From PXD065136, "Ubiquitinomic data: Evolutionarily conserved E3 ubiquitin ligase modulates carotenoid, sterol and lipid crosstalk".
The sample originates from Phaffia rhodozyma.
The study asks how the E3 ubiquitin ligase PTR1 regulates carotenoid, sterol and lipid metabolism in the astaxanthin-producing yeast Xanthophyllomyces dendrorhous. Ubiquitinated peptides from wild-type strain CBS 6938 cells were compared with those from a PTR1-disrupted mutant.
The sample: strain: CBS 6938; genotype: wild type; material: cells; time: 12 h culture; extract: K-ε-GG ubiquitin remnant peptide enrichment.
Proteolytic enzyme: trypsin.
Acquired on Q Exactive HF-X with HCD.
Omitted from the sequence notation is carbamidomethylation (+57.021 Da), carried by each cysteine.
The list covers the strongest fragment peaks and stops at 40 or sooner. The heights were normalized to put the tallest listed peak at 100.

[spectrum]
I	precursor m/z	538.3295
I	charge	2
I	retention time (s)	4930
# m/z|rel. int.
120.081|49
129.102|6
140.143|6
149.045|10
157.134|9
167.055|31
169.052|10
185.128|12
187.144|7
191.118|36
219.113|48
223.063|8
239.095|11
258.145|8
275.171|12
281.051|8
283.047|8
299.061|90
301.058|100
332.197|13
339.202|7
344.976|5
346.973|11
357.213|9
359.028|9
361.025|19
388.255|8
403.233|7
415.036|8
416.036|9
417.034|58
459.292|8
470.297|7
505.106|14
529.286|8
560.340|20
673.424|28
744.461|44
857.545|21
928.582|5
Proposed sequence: FAIALTAIQK (99%)
Modifications: none
Molecular formula: C51H86N12O13
Calculated monoisotopic mass: 1074.6437 Da
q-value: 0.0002
Source protein: Translation initiation factor RLI1 (A0A0F7SG42)
Protein positions: 227-236
Species: Phaffia rhodozyma
Neutral mass: 1074.644 Da
Residues whose order the peaks leave open: Q9-K10
What each peak is: 120.081: Imm-F, 129.102: y1-H2O, 191.118: a2, 219.113: b2, 258.145: y2-NH3, 275.171: y2, 332.197: b3, 357.213: ALTA internal, 388.255: y3, 403.233: b4, 459.292: y4, 560.340: y5, 673.424: y6, 744.461: y7, 857.545: y8, 928.582: y9